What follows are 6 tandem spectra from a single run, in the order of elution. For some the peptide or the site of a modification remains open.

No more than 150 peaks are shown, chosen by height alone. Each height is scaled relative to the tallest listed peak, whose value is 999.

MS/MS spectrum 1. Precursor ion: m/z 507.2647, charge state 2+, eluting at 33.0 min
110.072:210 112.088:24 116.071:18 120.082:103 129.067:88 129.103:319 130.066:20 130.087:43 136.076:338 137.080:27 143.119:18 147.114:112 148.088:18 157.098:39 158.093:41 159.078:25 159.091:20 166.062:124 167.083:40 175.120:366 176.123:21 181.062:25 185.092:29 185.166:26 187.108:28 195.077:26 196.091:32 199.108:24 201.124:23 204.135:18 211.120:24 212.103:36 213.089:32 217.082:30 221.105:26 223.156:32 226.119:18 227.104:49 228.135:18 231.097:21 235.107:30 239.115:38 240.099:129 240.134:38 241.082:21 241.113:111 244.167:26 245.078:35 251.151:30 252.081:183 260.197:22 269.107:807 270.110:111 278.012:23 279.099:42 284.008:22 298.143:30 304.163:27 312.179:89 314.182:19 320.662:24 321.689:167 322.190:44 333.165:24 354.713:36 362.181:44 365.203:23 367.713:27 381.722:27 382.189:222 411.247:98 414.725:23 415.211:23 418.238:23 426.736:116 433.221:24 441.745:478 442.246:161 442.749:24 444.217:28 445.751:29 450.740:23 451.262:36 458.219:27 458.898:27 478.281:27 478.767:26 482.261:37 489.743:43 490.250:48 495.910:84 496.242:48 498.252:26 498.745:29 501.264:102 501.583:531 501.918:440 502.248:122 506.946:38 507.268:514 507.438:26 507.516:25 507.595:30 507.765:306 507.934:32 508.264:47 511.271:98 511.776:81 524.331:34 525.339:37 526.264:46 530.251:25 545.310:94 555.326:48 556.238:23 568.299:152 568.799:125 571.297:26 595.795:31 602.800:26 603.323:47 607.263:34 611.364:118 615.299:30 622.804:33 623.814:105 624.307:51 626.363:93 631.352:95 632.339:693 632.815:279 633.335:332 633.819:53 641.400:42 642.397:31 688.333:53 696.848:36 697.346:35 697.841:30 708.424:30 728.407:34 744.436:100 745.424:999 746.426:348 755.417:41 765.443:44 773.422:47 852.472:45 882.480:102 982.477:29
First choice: MHLSQIQ(deam)R - 95%
Modifications: deamidation on Q7 | Elemental formula: C42H72N14O13S | Matched intensity: 40% | Species: Homo sapiens
Peak assignments: y6 at 745.424, b2 at 269.107, y5 at 632.339, prec^2 at 507.268, y7^2 at 441.745, y1 at 175.120, y6 iso1 at 746.426, b3 at 382.189, Imm-H at 110.072, y7^2 iso1 at 442.246, b2 iso1 at 270.110, a2 at 241.113, y7 at 882.480, y4 at 545.310, y1-NH3 at 158.093, int HL-CO at 223.156, int HL at 251.151, y2 at 304.163, Imm-R-NH3 at 112.088, y7^2 iso2 at 442.749, int LS at 201.124, y1 iso1 at 176.123

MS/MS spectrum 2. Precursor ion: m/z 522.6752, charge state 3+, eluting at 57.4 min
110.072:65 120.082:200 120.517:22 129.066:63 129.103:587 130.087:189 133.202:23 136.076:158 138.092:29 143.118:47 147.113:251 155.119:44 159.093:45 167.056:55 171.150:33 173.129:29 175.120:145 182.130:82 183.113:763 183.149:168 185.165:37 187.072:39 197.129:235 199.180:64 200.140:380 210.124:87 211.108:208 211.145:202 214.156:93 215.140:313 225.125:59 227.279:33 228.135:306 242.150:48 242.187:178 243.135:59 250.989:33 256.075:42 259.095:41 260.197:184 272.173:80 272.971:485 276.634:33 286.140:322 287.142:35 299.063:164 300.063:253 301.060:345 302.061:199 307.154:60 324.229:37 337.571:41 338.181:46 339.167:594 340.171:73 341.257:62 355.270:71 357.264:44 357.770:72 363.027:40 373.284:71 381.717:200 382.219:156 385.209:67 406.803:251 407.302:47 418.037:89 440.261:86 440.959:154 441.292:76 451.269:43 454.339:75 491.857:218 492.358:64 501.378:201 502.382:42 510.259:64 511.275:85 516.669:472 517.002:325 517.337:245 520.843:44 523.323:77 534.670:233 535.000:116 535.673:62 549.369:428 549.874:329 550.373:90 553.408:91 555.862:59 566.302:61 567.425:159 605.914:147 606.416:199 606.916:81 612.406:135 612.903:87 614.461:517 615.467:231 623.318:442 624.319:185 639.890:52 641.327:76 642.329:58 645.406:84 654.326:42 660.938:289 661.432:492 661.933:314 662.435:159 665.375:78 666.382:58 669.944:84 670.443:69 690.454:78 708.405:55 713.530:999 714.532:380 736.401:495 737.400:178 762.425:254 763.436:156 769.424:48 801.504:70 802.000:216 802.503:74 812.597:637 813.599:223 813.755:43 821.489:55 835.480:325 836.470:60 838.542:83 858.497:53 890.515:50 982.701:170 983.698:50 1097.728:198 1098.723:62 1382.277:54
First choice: QVQIDGLVVLKIIK - 99%
Modifications: none | Elemental formula: C73H132N18O19 | Matched intensity: 62% | Species: Homo sapiens
Peak assignments: y6 at 713.530, y7 at 812.597, b3-NH3 at 339.167, y1-H2O at 129.103, y5 at 614.461, b7-H2O at 736.401, y12-NH3^2 at 661.432, prec-H2O^3 at 516.669, b6-H2O at 623.318, y10^2 at 549.369, a2 at 200.140, y6 iso1 at 714.532, y10^2 iso1 at 549.874, prec-H2O^3 iso1 at 517.002, b8-H2O at 835.480, int IDG at 286.140, y12-NH3^2 iso1 at 661.933, b2 at 228.135, y12-H2O^2 at 660.938, y7^2 at 406.803, y1 at 147.113, prec-H2O^3 iso2 at 517.337, y5 iso1 at 615.467, y7 iso1 at 813.599, y9^2 at 491.857, b2-NH3 at 211.108, y4 at 501.378, y11^2 iso1 at 606.416, y10 at 1097.728, y1-NH3 at 130.087, b6-H2O iso1 at 624.319, y2 at 260.197, b7-H2O iso1 at 737.400, y2-H2O at 242.187, y9 at 982.701, y12-NH3^2 iso2 at 662.435, y11^2 at 605.914, int QI-CO at 214.156, y10^2 iso2 at 550.373, b2-H2O at 210.124, b12-NH3^2 at 645.406, y12^2 at 669.944, y11^2 iso2 at 606.916, b6 at 641.327, int VLKI at 454.339, b3-NH3 iso1 at 340.171, y3-H2O at 355.270, y3 at 373.284, y12^2 iso1 at 670.443, int DGLV at 385.209, y9^2 iso1 at 492.358, int VLK at 341.257, y10 iso1 at 1098.723, b5-H2O at 566.302, b6 iso1 at 642.329, y9 iso1 at 983.698, int QI at 242.150, y7^2 iso1 at 407.302, b3-H2O at 338.181, y6^2 at 357.264, b4-H2O at 451.269, y4 iso1 at 502.382, int IDG iso1 at 287.142

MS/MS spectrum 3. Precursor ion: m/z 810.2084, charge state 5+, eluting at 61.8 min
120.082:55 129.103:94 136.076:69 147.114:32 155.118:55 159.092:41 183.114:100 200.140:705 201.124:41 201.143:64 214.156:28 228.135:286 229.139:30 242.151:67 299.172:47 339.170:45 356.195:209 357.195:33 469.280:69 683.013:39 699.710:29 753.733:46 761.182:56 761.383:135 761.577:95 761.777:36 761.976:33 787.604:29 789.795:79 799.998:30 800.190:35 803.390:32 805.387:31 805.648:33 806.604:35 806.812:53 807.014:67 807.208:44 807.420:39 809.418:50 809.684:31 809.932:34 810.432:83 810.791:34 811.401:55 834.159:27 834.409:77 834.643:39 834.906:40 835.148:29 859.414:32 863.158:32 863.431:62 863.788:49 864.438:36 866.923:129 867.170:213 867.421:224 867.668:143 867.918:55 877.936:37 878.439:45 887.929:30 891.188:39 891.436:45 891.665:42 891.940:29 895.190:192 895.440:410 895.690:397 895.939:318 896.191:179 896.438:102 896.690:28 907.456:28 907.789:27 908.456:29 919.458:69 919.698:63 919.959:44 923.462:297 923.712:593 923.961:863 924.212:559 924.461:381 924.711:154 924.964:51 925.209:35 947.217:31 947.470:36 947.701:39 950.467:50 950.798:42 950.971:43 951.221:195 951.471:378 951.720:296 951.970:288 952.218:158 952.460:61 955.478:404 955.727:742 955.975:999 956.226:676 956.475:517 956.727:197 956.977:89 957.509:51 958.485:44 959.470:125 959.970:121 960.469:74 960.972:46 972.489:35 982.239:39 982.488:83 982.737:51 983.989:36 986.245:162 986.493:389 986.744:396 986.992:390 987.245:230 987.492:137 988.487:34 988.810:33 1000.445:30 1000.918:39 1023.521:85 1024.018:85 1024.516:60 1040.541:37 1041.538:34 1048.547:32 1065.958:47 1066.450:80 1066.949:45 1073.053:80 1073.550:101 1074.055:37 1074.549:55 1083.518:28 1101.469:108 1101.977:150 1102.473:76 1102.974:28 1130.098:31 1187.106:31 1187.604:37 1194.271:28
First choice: NLQLLMDRVDEMSQDIVKYNTYMRNTSKQQQQK via the M+1 peak - 90%
Modifications: none | Elemental formula: C170H281N51O57S3 | Matched intensity: 23% | Species: Homo sapiens
Peak assignments: a2 at 200.140, b24^3 at 986.493, b16^2 at 951.471, b16^2 iso1 at 951.970, b2 at 228.135, b3 at 356.195, y12-H2O^2 at 761.383, y15^2 at 959.470, y15^2 iso1 at 959.970, y17^2 iso1 at 1073.550, y1-H2O at 129.103, y16^2 at 1023.521, y16^2 iso1 at 1024.018, y17^2 at 1073.053, y15^2 iso2 at 960.469, Imm-Y at 136.076, b4 at 469.280, prec-NH3^5 iso2 at 807.014, a2 iso1 at 201.143, y21^3 at 863.431, y16^2 iso2 at 1024.516, y17^2 iso3 at 1074.549, prec-NH3^5 iso1 at 806.812, y8-H2O at 957.509, y15-H2O^2 at 950.467, y15^2 iso3 at 960.972, y14^2 iso1 at 878.439, b3-NH3 at 339.170, y15-H2O^2 iso1 at 950.971, y17^2 iso2 at 1074.055, y19^2 iso1 at 1187.604, y14^2 at 877.936, prec-NH3^5 at 806.604, b3 iso1 at 357.195, y1 at 147.114, y19^2 at 1187.106, b2 iso1 at 229.139

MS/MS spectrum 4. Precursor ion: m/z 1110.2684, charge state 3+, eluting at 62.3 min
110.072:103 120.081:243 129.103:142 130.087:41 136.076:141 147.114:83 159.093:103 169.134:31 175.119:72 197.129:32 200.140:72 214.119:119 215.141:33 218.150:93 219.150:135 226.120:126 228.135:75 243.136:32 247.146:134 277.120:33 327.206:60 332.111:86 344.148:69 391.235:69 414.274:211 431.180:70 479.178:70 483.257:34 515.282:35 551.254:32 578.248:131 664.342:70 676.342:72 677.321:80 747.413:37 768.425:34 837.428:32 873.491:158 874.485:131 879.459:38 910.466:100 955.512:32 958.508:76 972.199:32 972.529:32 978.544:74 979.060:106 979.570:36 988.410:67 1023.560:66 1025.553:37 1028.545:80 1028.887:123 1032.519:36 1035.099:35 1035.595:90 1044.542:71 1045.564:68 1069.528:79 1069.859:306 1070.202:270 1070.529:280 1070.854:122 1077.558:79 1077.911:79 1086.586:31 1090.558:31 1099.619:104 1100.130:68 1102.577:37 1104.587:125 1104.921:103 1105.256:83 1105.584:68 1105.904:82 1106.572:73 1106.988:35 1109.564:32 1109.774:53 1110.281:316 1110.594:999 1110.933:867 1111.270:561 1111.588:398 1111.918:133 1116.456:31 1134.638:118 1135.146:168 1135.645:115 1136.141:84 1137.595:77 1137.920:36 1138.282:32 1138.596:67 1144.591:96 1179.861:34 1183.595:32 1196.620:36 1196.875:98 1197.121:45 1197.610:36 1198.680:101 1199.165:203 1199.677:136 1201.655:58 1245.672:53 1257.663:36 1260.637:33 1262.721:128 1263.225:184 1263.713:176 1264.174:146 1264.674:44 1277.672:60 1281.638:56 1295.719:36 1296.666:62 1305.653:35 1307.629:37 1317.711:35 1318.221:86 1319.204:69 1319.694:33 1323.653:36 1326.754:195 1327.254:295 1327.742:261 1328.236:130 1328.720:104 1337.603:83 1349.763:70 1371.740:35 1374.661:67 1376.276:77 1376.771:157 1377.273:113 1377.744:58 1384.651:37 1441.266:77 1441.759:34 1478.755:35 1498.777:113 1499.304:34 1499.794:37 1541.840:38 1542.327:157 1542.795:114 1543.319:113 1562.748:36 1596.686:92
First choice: VFSDEVQQQAQLSTIRSFLKLYTTMPVAK - 99%
Modifications: none | Elemental formula: C150H242N38O45S | Matched intensity: 29% | Species: Homo sapiens
Peak assignments: y23^2 iso1 at 1327.254, Imm-F at 120.081, y4 at 414.274, y23^2 at 1326.754, y22^2 iso1 at 1263.225, y20^2 iso1 at 1135.146, y24^2 iso1 at 1376.771, y1-H2O at 129.103, Imm-Y at 136.076, a2 at 219.150, b2 at 247.146, b5 at 578.248, y22^2 at 1262.721, prec-NH3^3 at 1104.587, y20^2 at 1134.638, y20^2 iso2 at 1135.645, y24^2 iso2 at 1377.273, prec-NH3^3 iso1 at 1104.921, y21^2 at 1198.680, y8 at 910.466, y2 at 218.150, int SDE at 332.111, y23-NH3^2 at 1318.221, y20^2 iso3 at 1136.141, prec-NH3^3 iso2 at 1105.256, y1 at 147.114, b6 at 677.321, y24^2 at 1376.276, y17^2 at 978.544, y2-H2O at 200.140, int SDEV at 431.180, int FSDE at 479.178, int DEV at 344.148, prec-NH3^3 iso3 at 1105.584, y9 at 1023.560, b21-NH3^2 at 1201.655, y1-NH3 at 130.087, y27^2 at 1541.840, y7 at 747.413, y18^2 at 1035.099, y23-H2O^2 at 1317.711

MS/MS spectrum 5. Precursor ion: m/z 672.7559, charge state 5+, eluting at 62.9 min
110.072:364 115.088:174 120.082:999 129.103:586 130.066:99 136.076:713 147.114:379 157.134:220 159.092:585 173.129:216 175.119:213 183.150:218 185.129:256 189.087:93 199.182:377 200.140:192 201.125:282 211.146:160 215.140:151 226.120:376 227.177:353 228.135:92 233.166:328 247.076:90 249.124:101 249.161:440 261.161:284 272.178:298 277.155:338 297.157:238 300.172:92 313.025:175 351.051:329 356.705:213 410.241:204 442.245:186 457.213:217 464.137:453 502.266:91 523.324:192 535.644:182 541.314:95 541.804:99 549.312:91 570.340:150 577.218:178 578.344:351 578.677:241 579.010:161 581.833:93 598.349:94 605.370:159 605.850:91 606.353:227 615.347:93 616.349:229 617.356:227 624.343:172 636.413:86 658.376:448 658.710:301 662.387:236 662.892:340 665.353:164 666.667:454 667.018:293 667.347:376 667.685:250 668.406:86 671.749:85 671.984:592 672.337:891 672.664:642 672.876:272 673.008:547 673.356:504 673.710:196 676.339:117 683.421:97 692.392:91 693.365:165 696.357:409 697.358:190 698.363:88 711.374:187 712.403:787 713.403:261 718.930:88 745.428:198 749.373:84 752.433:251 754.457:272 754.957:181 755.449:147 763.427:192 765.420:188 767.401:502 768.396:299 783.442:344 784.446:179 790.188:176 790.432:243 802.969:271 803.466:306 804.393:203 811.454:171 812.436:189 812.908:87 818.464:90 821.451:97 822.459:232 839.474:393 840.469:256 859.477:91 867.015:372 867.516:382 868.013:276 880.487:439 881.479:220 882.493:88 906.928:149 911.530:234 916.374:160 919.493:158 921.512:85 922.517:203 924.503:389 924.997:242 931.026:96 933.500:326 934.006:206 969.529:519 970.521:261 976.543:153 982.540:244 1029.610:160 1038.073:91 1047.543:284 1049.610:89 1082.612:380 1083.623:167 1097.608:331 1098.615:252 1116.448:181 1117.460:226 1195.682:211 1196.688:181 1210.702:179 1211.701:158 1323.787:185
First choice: YLVTFSPLMDTQDDPQAIIIWDILTGHKK via the M+1 peak - 75% or YLVTFSPLMDTQ(deam)DDPQAIIIWDILTGHKK - 10%
Either deamidation, or the instrument picked a heavier isotope.
Species: Homo sapiens
Peak assignments for the leading candidate: Imm-F at 120.082, Imm-Y at 136.076, y1-H2O at 129.103, Imm-W at 159.092, a2 at 249.161, y15^2 iso1 at 867.516, y1 at 147.114, y15^2 at 867.015, Imm-H at 110.072, y15^3 at 578.344, y11^2 iso1 at 662.892, b2 at 277.155, y9 at 1097.608, y15^2 iso2 at 868.013, y13^2 at 754.457, y9 iso1 at 1098.615, y15^3 iso1 at 578.677, int PQA at 297.157, y11^2 at 662.387, y8 at 911.530, y10^2 iso1 at 606.353, int PLMD at 457.213, int PQAI at 410.241, b8 iso1 at 922.517, int PQAII at 523.324, b6 at 711.374, y11 at 1323.787, y13^2 iso1 at 754.957, y10 at 1210.702, b5 at 624.343, b6-H2O at 693.365, y15^3 iso2 at 579.010, y10 iso1 at 1211.701, y5 at 570.340, y6 at 683.421, y10^2 at 605.850, y9^2 at 549.312, y12^2 at 718.930, int PQAIII at 636.413, b8 at 921.512

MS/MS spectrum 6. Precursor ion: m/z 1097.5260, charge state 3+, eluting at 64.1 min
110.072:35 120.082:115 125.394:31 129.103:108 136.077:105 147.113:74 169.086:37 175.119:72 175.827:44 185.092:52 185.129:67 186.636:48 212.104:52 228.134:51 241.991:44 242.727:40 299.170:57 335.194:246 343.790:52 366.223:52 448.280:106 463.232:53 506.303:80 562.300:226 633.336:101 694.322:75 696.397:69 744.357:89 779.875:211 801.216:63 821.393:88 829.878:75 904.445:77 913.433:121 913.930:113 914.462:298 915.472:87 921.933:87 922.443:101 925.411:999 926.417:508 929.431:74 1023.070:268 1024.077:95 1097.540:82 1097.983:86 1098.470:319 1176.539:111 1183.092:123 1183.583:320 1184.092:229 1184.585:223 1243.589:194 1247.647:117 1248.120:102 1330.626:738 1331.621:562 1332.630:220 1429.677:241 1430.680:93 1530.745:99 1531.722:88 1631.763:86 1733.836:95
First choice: KFGNSEFDPPGPN(deam)VATTTVSDDVSMTFITSK - 80% or KFGNSEFDPPGPNVATTTVSDDVSMTFITSK via the M+1 peak - 10%
Species: Homo sapiens
Peak assignments for the leading candidate: b8 at 925.411, y12 at 1330.626, y12 iso1 at 1331.621, b8 iso1 at 926.417, y23^2 at 1183.583, y8 at 914.462, y3 at 335.194, y13 at 1429.677, y23^2 iso1 at 1184.092, y23^2 iso2 at 1184.585, y12 iso2 at 1332.630, b15^2 at 779.875, y11 at 1243.589, Imm-F at 120.082, b11 at 1176.539, y1-H2O at 129.103, y4 at 448.280, y14 at 1530.745, y13 iso1 at 1430.680, b14^2 at 744.357, b16-H2O^2 at 821.393, y8 iso1 at 915.472, y15 at 1631.763, y1 at 147.113, y6 at 696.397

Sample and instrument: The origin of the sample is Homo sapiens. Protease used: trypsin. For these spectra the fragmentation method was HCD.